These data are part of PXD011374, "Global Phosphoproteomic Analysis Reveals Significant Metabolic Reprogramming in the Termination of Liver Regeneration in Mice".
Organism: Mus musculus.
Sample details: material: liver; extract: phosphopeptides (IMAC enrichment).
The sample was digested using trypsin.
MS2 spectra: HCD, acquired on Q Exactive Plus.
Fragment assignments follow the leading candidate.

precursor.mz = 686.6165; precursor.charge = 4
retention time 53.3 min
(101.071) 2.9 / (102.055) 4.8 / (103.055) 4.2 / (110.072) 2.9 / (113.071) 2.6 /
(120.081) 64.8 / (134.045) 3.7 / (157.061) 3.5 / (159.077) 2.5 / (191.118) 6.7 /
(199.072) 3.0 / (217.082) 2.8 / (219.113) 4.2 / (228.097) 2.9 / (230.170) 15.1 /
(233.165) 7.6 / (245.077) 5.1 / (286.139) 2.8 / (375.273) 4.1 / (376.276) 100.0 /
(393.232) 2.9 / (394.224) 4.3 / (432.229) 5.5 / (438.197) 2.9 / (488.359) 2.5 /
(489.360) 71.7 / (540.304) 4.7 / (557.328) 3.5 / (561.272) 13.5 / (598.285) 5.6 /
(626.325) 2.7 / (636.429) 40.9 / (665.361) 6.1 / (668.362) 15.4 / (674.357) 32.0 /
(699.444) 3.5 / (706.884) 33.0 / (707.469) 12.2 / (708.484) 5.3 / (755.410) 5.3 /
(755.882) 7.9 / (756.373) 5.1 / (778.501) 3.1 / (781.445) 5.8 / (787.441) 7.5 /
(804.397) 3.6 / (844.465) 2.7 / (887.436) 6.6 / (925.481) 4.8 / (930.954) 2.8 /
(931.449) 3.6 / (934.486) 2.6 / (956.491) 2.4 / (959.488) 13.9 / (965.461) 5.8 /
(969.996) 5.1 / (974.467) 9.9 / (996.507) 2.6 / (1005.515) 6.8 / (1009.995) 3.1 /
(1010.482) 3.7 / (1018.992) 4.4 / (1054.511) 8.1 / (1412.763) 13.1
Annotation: y1 at 376.276, y2 at 489.360, imm(F) at 120.081, y3 at 636.429, b11-H3PO4^2 at 706.884, b4 at 674.357, cleaved tag at 230.170, b7 at 959.488, b3 at 561.272, b11-H3PO4 at 1412.763, y4 at 707.469, b16-H2O^2 at 974.467, b18^2 at 1054.511, b5 at 787.441, b18-H3PO4^2 at 1005.515, internal AF-CO at 191.118, b14-H2O^2 at 887.436, b10^2 at 665.361, b2 at 432.229, b12-H3PO4^2 at 755.410, internal DE at 245.077, b17-H3PO4^2 at 969.996, imm(E) at 102.055, b17^2 at 1018.992, internal AF at 219.113, b17-NH3^2 at 1010.482, b12^2 at 804.397, b15-NH3^2 at 931.449, y5 at 778.501, b17-H2O^2 at 1009.995, internal DE-CO at 217.082, internal LGD at 286.139, b15-H2O^2 at 930.954, b6 at 844.465, b16-H3PO4^2 at 934.486, internal SA at 159.077
Best hit: (+229.16)-SDELLGDLTRT(+79.97)PPSSSAAFLK(+229.16)
Chance of being right: 90%
Not ruled out: (+229.16)-SDELLGDLT(+79.97)RTPPSSSAAFLK(+229.16), 10%
Modifications: a TMT 6/10/11-plex tag on the N-terminus, phosphorylation on T11 and a TMT 6/10/11-plex tag on K21
Elemental formula: C112[13C]8H198N27[15N]2O41P
Calculated monoisotopic mass: 2742.4247 Da
Matched intensity: 81%
Backbone bonds with an ion: 13 of 20
Protein: Pleckstrin homology-like domain family B member 2 (Phldb2, Q8K1N2)
Taxon: Mus musculus
Neutral mass: 2742.437 Da
Order not fixed by the main ion series: S1-D2, L8-R10, T11-P12, P13-S16